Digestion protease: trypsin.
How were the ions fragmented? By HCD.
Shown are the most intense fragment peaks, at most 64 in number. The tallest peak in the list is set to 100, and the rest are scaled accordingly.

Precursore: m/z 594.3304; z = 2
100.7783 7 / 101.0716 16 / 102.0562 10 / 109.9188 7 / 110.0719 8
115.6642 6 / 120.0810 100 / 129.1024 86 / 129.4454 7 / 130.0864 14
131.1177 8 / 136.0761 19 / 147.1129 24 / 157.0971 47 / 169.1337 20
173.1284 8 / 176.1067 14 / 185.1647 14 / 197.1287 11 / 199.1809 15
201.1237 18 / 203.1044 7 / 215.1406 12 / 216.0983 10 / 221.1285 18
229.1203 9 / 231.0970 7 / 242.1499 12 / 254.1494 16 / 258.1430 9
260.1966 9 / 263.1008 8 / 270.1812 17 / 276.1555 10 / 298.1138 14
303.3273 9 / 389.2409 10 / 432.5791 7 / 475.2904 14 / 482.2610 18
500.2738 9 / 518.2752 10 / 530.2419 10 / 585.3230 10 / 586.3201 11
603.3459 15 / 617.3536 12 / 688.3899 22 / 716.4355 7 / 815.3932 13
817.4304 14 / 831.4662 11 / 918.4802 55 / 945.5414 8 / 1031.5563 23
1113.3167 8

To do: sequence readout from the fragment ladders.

The precursor m/z of 594.3304 at charge 2+ translates to a neutral mass of 1186.646 Da.

y series, C-terminal residue first, counted from water plus a proton (19.018):
y1 147.1129: +128.0951 = K
y2 276.1555: +129.0426 = E
y3 389.2409: +113.0854 = L/I
y4 518.2752: +129.0343 = E
y5 617.3536: +99.0784 = V
y6 688.3899: +71.0363 = A
y7 817.4304: +129.0405 = E
y8 918.4802: +101.0498 = T
y9 1031.5563: +113.0761 = L/I
Between the last y ion and the whole peptide (MH+): 156.10 = possibly R, or G + V

b ions in order from the N-terminus, measured from a proton (1.007):
b 157.0971: +156.0898 = possibly R, or G + V
b 270.1812: +113.0841 = L/I
b 500.2738: +230.0926 = possibly E + T, or M + V

Combined: (156.0898 Da)LTEAVELEK. These steps give only the mass of each gap. L = Leu or Ile.

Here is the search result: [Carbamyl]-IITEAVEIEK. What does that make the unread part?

- [Carbamyl]-I: calculated 156.090, observed 156.0898
Its calculated mass is 1186.645 Da, and the precursor gives 1186.646.

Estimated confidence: 0.90
Peaks accounted for: 102.0562 -> E immonium | 129.1024 -> a1 | 130.0864 -> y1-NH3 | 147.1129 -> y1 | 157.0971 -> b1 | 197.1287 -> internal-IT-H2O | 201.1237 -> internal-VE-CO | 203.1044 -> internal-TE-CO | 215.1406 -> internal-IT | 229.1203 -> internal-VE | 231.0970 -> internal-TE | 258.1430 -> y2-H2O | 270.1812 -> b2 | 276.1555 -> y2 | 389.2409 -> y3 | 482.2610 -> b4-H2O | 500.2738 -> b4 | 518.2752 -> y4 | 585.3230 -> precursor-H2O²⁺ | 617.3536 -> y5 | 688.3899 -> y6 | 817.4304 -> y7 | 918.4802 -> y8 | 1031.5563 -> y9